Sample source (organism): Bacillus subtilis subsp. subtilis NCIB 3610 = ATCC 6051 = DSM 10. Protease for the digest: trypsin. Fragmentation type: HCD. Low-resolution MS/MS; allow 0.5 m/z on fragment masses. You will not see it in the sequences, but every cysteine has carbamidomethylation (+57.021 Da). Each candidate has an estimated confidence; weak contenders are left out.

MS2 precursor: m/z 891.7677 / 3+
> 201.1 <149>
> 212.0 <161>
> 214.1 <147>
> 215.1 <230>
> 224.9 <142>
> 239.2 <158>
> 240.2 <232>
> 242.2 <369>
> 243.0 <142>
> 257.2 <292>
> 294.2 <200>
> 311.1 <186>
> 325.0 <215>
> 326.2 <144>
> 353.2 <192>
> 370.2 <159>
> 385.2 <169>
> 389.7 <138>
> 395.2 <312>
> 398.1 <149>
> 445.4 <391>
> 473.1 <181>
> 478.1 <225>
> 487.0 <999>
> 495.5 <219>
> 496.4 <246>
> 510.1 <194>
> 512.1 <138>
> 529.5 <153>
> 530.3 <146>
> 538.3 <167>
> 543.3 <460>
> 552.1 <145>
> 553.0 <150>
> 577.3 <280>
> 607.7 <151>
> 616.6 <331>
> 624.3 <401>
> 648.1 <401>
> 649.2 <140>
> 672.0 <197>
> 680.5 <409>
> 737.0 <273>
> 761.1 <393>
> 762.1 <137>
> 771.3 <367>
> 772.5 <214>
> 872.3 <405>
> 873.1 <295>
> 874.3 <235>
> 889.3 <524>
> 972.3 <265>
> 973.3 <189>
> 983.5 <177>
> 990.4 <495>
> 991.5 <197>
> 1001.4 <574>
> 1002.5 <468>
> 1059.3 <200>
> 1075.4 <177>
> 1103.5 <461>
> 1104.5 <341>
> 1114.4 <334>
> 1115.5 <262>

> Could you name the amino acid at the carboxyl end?
Lysine, i.e. K.

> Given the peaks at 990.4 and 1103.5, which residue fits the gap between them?
The gap equals 113.1 and corresponds to leucine or isoleucine (L/I), which has a residue mass of 113.1.

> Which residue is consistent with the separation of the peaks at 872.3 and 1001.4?
The residue matching the gap of 129.1 is glutamate (E), residue mass 129.0.

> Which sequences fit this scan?
CSREDLQTLQQLSIETFNDTFK
Chance of being right: 0.99

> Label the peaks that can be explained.
294.2 is y2, 395.2 is y3, 510.1 is y4, 624.3 is y5, 771.3 is y6, 872.3 is y7, 1001.4 is y8, 1114.4 is y9, 648.1 is b5, 889.3 is b7, 445.4 is b7(2+), 990.4 is b8, 1103.5 is b9, 552.1 is b9(2+), 680.5 is b11(2+), 737.0 is b12(2+), 972.3 is b8-H2O, 1075.4 is a9, 649.2 is b5 13C, 973.3 is b8-H2O 13C, 991.5 is b8 13C, 1002.5 is y8 13C, 1104.5 is b9 13C, 1115.5 is y9 13C